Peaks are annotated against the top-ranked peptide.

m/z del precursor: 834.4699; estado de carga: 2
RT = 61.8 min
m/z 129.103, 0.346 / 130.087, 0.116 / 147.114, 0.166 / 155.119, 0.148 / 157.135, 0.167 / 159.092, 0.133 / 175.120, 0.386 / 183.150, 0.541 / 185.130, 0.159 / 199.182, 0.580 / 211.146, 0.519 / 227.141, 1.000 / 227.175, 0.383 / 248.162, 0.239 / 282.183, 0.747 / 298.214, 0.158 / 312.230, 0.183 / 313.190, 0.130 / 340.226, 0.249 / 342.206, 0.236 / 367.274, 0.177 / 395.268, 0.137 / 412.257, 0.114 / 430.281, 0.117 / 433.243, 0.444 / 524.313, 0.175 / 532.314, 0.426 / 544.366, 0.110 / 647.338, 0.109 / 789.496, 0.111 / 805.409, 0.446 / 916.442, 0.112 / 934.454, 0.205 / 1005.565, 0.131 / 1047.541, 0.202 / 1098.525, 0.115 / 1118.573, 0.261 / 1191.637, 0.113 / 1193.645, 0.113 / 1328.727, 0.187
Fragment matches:
147.114	y1
248.162	y2
433.243	y4
532.314	y5
647.338	y6
805.409	y8
934.454	y9
1047.541	y10
1118.573	y11
1328.727	y13
227.141	b2
340.226	b3
129.103	y1-H2O
130.087	y1-NH3
916.442	y9-H2O
312.230	a3
157.135	int. LA-CO
183.150	int. IP-CO
185.130	int. LA
199.182	int. LI-CO
211.146	int. IP
227.175	int. LI
282.183	int. PLA
298.214	int. LAL
395.268	int. IPLA
524.313	int. PLALE
Likeliest peptide: (+42.01)-ALIPLALEGTDVGQTK, 99%
Calculated mass: 1666.9142 Da | Precursor error: +6.6 ppm | Explained intensity: 79% | Bonds covered: 11 of 15 | From protein: Protein unc-45 homolog A (UNC45A, Q9H3U1) | Residues: 692-707 | Taxon: Homo sapiens

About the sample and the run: Organism: Homo sapiens. Protein digestion was performed with trypsin. Ions fragmented via HCD.